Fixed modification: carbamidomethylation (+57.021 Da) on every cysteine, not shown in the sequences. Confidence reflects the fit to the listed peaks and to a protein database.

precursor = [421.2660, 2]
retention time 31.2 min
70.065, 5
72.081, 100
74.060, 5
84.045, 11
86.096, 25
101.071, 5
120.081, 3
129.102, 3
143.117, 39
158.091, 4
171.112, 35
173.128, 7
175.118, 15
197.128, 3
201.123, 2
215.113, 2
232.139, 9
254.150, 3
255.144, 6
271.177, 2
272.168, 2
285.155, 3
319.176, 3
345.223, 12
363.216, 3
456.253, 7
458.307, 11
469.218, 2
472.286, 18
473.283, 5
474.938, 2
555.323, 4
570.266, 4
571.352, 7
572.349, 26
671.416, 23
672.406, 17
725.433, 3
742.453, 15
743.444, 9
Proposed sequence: VAVVQLGR
Probability correct: 98%
PTMs: none
Calculated mass: 840.5181 Da
Error: -0.8 ppm
Matched intensity: 74%
Neutral mass: 840.517 Da
Order not fixed by the main ion series: none
Peaks accounted for: [(175.12, "y1"), (232.14, "y2"), (345.22, "y3"), (473.28, "y4"), (572.35, "y5"), (671.42, "y6"), (742.45, "y7"), (171.11, "b2"), (158.09, "y1-NH3"), (215.11, "y2-NH3"), (456.25, "y4-NH3"), (555.32, "y5-NH3"), (725.43, "y7-NH3"), (363.22, "y7-NH3(2+)"), (143.12, "a2"), (72.08, "imm V"), (84.05, "imm Q-NH3"), (86.10, "imm L/I"), (101.07, "imm Q")]

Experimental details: Sample species: Homo sapiens. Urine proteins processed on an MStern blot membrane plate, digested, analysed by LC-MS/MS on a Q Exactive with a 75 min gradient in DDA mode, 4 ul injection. Sample conditions: material: urine; method: MStern blot, Q Exactive, 75 min gradient, DDA. Fragmentation was done with HCD.